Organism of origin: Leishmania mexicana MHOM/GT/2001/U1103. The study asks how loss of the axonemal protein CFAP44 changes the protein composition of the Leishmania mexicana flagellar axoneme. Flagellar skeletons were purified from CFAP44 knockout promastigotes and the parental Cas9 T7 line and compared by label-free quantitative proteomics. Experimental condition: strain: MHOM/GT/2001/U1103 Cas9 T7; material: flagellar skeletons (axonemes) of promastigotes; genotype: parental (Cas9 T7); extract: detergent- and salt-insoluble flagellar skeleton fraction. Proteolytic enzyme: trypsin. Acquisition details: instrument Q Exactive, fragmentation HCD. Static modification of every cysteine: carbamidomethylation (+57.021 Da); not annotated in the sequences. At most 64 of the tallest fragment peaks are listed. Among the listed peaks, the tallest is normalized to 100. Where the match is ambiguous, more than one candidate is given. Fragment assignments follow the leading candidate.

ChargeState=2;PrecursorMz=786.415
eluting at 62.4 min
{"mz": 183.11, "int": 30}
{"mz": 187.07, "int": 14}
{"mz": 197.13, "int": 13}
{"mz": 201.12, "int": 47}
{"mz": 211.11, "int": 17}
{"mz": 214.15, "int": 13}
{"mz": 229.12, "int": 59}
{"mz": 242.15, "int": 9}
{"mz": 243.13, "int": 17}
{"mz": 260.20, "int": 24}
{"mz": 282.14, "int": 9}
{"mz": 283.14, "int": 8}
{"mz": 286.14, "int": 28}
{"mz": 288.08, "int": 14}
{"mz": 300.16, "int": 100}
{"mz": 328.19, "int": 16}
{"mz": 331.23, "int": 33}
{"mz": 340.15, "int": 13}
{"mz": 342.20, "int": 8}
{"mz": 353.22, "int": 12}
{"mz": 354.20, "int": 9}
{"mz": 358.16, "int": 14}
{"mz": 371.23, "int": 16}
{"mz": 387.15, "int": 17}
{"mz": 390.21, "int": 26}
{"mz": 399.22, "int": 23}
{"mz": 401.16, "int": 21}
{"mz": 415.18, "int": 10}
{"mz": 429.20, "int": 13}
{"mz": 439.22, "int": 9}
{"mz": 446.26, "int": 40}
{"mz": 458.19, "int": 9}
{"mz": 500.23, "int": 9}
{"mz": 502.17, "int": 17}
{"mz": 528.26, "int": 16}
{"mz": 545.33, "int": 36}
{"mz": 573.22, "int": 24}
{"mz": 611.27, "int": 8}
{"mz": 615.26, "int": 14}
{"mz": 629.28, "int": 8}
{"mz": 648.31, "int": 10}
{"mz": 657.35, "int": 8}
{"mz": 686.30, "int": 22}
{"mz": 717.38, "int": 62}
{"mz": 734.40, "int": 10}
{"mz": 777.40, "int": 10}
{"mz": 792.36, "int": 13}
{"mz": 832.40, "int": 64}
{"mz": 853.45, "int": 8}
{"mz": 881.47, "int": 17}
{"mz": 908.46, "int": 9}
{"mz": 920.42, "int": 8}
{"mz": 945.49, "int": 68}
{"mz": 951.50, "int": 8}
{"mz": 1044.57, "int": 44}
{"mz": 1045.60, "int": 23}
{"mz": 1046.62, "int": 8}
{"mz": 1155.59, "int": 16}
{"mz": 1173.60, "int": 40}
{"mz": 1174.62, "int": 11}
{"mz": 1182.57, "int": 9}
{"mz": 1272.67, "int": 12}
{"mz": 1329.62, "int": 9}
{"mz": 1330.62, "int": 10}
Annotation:
internal-DA: 187.07
internal-EV-CO: 201.12
internal-EV-H2O: 211.11
internal-EV: 229.12
internal-LE: 243.13
y2: 260.20
b3-H2O: 282.14
internal-LDG: 286.14
internal-DGD: 288.08
b3: 300.16
internal-VEV: 328.19
y3: 331.23
internal-EVE-H2O: 340.15
internal-LEV: 342.20
internal-EVE: 358.16
internal-DGDV: 387.15
b4: 399.22
internal-LDGD: 401.16
y4: 446.26
b5: 528.26
y5: 545.33
y7: 717.38
y8: 832.40
y9: 945.49
y11-H2O: 1155.59
y11: 1173.60
y12: 1272.67
Candidate sequences:
1. GLEVEVLDGDVDALK - 98%
Modified residues: none | Formula: C68H114N16O26 | Theoretical neutral mass: 1570.8090 Da | Bonds covered: 10 of 14 | From protein: Dynein heavy chain (LMXM_13_1650, E9API9) | Observed mass: 1570.815 Da | Stretches of unproven order: G1-E3, G9-D10, L14-K15